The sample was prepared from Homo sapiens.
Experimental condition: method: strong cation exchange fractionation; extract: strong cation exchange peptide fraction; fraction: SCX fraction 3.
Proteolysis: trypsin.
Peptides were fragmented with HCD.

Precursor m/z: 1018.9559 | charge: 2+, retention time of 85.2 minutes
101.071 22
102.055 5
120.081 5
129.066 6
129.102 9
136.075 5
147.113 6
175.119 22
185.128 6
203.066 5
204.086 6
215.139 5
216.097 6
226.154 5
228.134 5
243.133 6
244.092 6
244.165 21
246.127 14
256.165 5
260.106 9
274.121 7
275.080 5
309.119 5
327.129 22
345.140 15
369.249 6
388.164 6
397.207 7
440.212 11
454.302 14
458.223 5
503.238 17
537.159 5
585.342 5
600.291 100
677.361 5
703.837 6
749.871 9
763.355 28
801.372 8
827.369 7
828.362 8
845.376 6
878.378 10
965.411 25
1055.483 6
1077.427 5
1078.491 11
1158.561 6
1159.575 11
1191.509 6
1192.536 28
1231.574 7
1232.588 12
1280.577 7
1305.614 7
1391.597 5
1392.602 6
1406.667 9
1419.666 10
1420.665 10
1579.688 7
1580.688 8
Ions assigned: imm. Q (101.071) | a1 (102.055) | imm. Y (136.075) | y1 (175.119) | int SD (203.066) | int SQ (216.097) | int NL (228.134) | int LC(+57.02)-28 (246.127) | int LC(+57.02) (274.121) | int C(+57.02)N (275.080) | b3-18 (327.129) | b3 (345.140) | int LC(+57.02)N (388.164) | b4-18 (440.212) | b4 (458.223) | y4 (503.238) | y5 (600.291) | y6 (763.355) | b7-18 (827.369) | b7-17 (828.362) | b7 (845.376) | y7 (878.378) | y8 (965.411) | b9-17 (1055.483) | y9 (1078.491) | y10 (1192.536) | y11 (1305.614) | y12 (1419.666) | y12+i (1420.665) | y13 (1579.688) | y13+i (1580.688)
Plausible peptides:
1. ESQLC(+57.02)NLNLSDYPPC(+57.02)AR (90%)
Monoisotopic mass: 2035.9092 Da | Matched intensity: 65% | Protein: T-box transcription factor TBX15 (TBX15, Q96SF7) | Species: Homo sapiens | Measured neutral mass: 2035.897 Da | Order taken from the database: E1-Q3, P14-A16